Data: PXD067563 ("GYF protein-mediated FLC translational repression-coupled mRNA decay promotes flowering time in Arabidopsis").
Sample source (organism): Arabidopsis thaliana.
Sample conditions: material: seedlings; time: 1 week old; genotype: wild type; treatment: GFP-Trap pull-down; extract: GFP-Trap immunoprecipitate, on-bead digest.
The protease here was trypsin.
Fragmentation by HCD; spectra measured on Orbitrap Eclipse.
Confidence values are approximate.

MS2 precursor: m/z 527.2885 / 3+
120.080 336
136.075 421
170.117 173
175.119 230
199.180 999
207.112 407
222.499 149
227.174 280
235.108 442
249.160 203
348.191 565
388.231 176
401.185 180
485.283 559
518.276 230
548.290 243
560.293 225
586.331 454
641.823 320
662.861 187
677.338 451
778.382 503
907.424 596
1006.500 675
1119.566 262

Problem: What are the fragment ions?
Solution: y1 +R (175.119), y4 +MNK (548.290), y5 +E (677.338), y6 +T (778.382), y7 +E (907.424), y8 +V (1006.500), y9 +L (1119.566), y9^2 (560.293), y10^2 +Y (641.823), b2 +LL (227.174), a2 (199.180), int. AY-28 (207.112), int. AY (235.108), int. LAY (348.191), immonium Y (136.075)

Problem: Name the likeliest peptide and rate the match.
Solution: LLAYLVETEMNKR - 99%

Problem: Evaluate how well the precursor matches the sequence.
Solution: The theoretical value, m/z 527.2886, yields a relative error of -0.2 ppm.

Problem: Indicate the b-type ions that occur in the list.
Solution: b2.

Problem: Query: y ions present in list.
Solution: y1, y4, y5, y6, y7, y8, y9 and y10.